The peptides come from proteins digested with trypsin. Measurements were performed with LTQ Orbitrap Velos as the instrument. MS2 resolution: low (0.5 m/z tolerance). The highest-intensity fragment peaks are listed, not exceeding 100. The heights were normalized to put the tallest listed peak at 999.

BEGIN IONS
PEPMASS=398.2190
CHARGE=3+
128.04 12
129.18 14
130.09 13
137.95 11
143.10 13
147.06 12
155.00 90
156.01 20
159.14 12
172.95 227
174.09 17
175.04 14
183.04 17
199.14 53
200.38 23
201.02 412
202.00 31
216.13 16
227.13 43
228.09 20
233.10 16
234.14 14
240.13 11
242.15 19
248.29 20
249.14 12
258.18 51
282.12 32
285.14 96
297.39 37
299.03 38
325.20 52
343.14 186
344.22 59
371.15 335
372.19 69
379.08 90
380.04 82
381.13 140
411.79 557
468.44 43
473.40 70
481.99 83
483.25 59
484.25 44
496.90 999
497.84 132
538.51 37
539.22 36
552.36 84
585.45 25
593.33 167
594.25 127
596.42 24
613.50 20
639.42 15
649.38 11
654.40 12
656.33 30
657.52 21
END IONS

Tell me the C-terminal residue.
That is arginine (R).

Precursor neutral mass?
The neutral mass is 1191.635 Da, from (m/z − 1.00728) × 3.

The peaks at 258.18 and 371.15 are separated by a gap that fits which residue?
Gap 112.97: leucine or isoleucine (L/I), residue mass 113.08.

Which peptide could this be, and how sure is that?
AEGIPSVGHAVR
ID confidence: very high, 99%

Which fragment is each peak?
172.95 [a2 or y3^2], 201.02 [b2], 258.18 [b3], 343.14 [a4], 371.15 [b4], 372.19 [b4 isotope], 411.79 [y8^2], 496.90 [y10^2], 539.22 [y5], 552.36 [y11-H2O^2]

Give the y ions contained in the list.
y5, y8 and y10.

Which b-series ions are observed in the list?
b2, b3 and b4.

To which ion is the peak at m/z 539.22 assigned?
Ion y5 is the peak at m/z 539.22: the last 5 residues (GHAVR), charge 1+.